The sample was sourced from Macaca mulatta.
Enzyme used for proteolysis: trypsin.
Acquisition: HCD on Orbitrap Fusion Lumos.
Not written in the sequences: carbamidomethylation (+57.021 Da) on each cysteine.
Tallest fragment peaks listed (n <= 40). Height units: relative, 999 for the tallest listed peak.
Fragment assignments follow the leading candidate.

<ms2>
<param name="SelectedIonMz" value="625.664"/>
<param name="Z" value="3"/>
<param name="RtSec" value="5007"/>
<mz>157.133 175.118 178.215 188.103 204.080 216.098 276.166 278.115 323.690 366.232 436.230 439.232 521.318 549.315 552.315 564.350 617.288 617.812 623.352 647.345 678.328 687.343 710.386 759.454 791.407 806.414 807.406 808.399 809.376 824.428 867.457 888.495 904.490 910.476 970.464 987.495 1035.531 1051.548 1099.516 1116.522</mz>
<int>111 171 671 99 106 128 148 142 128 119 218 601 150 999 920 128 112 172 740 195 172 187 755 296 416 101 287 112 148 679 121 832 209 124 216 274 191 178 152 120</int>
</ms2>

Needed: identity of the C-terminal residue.
Arginine (R)

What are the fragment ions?
  549.315 b5
  552.315 y4
  888.495 b8
  710.386 y6
  623.352 y5
  824.428 y7
  439.232 y3
  791.407 b14-H2O(2+)
  759.454 b7
  807.406 y7-NH3
  987.495 y8
  436.230 b4
  970.464 y8-NH3
  1051.548 b9
  617.812 b11-H2O(2+)
  175.118 y1
  1099.516 y9-NH3
  521.318 a5
  276.166 y2
  278.115 internal YN
  323.690 b6(2+)
  1116.522 y9
  157.133 a2
  806.414 y7-H2O

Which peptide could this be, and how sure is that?
1. ALNHLPLEYNSALYTR (99%)

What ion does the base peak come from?
m/z 549.315 = b5; the first 5 residues (ALNHL), charge 1+.

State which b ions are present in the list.
b4, b5, b6, b7, b8 and b9.

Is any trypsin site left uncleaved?
None.